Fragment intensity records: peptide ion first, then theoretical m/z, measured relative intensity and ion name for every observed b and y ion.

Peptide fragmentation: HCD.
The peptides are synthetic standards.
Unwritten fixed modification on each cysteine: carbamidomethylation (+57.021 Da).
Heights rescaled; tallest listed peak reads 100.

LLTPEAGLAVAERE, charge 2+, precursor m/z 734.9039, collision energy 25
227.175 31 b2
304.162 2 y2
328.223 23 b3
433.204 2 y3
504.241 8 y4
571.296 100 y11 2+
603.310 6 y5
621.820 53 y12 2+
625.356 2 b6
674.347 8 y6
787.431 2 y7
844.452 8 y8
915.489 5 y9
1044.532 2 y10
1141.585 27 y11
1242.632 7 y12

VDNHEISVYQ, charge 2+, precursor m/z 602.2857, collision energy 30
147.076 100 y1
310.140 67 y2
438.217 4 y7 2+
466.204 6 b4
595.247 26 b5
708.331 26 b6
795.363 20 b7
894.432 23 b8
1057.495 14 b9

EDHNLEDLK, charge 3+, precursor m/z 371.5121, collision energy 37
147.113 100 y1
245.077 9 b2
260.197 71 y2
375.224 16 y3
382.136 13 b3
496.179 7 b4
504.266 7 y4
609.263 3 b5

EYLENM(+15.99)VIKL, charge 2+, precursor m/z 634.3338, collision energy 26
132.102 7 y1
260.197 100 y2
293.113 43 b2
373.281 17 y3
406.197 5 b3
472.349 12 y4
488.281 19 y8 2+
535.240 4 b4
569.812 4 y9 2+
619.385 9 y5
733.428 47 y6
796.318 4 b6
862.470 66 y7
895.387 12 b7
975.554 70 y8
1008.471 11 b8

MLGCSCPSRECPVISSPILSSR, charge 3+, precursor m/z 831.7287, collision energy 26
175.119 1 y1
245.132 20 b2
262.151 1 y2
302.153 10 b3
336.706 6 y6 2+
349.183 4 y3
380.222 1 y7 2+
462.184 5 b4
462.267 4 y4
525.220 1 b9 2+
549.216 2 b5
575.351 2 y5
578.340 15 y11 2+
589.741 3 b10 2+
658.356 4 y12 2+
669.757 22 b11 2+
672.404 43 y6
709.247 5 b6
718.283 10 b12 2+
759.436 24 y7
767.817 34 b13 2+
800.927 3 y14 2+
824.359 12 b14 2+
844.443 3 y15 2+
846.468 80 y8
867.875 3 b15 2+
892.970 52 y16 2+
959.552 62 y9
972.985 24 y17 2+
1016.501 40 y18 2+
1049.432 2 b9
1058.620 7 y10
1096.516 15 y19 2+
1116.518 3 b20 2+
1125.027 100 y20 2+
1155.673 24 y11
1178.475 5 b10
1181.569 9 y21 2+
1315.704 2 y12
1338.506 19 b11
1534.627 3 b13

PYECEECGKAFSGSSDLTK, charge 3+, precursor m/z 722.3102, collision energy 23
261.123 40 b2
612.737 40 b10 2+
794.389 40 y8
888.382 40 y16 2+
941.457 20 y9
952.904 100 y17 2+
1034.435 40 y18 2+

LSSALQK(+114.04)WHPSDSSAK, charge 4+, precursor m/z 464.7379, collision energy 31
147.113 20 y1
201.123 20 b2
218.150 6 y2
288.155 2 b3
305.182 4 y3
346.167 30 y7 2+
359.193 14 b4
392.214 18 y4
414.696 10 y8 2+
462.225 2 y11 3+
472.277 3 b5
488.913 2 b12 3+
499.920 16 y12 3+
507.241 7 y5
507.736 20 y9 2+
517.923 4 b13 3+
523.599 10 y13 3+
546.934 3 b14 3+
552.609 6 y14 3+
581.620 12 y15 3+
594.273 12 y6
628.805 60 y10 2+
691.326 100 y7
692.834 47 y11 2+
732.865 3 b12 2+
749.376 50 y12 2+
776.381 7 b13 2+
784.894 30 y13 2+
828.385 25 y8
1014.464 13 y9

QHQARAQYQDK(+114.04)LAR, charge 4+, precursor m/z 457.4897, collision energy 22
175.119 20 y1
180.124 3 y3 2+
246.156 60 y2
266.125 4 b2
301.193 30 y4 2+
358.706 13 y5 2+
359.240 100 y3
379.200 2 y8 3+
410.712 5 b7 2+
422.735 2 y6 2+
490.240 10 b11 3+
492.244 26 b8 2+
504.267 3 y7 2+
521.278 20 y12 3+
527.934 5 b12 3+
556.273 10 b9 2+
566.964 20 y13 3+
601.378 13 y4
613.787 31 b10 2+
716.405 26 y5
844.464 2 y6
1226.566 2 b10

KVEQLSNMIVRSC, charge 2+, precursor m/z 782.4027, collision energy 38
179.048 13 y1
228.171 18 b2
266.081 18 y2
357.213 13 b3
422.182 27 y3
440.212 2 y7 2+
485.272 5 b4
521.250 31 y4
598.356 3 b5
634.334 26 y5
765.375 24 y6
799.431 3 b7
879.418 26 y7
930.471 3 b8
966.450 100 y8
1043.555 3 b9
1079.534 55 y9
1207.592 34 y10
1336.635 68 y11
1435.703 27 y12

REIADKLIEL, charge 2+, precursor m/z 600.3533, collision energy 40
132.102 10 y1
261.145 4 y2
286.151 4 b2
357.201 2 b6 2+
374.229 1 y3
399.235 8 b3
413.743 33 b7 2+
470.272 24 b4
585.299 100 b5
713.394 55 b6
826.478 24 b7
939.562 2 b8

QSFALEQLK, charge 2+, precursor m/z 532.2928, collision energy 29
147.113 23 y1
216.098 21 b2
260.197 20 y2
315.695 2 y5 2+
351.213 2 y6 2+
363.166 8 b3
388.255 19 y3
424.747 10 y7 2+
434.203 3 b4
517.298 84 y4
630.382 100 y5
676.330 2 b6
701.419 85 y6
848.488 55 y7
935.520 19 y8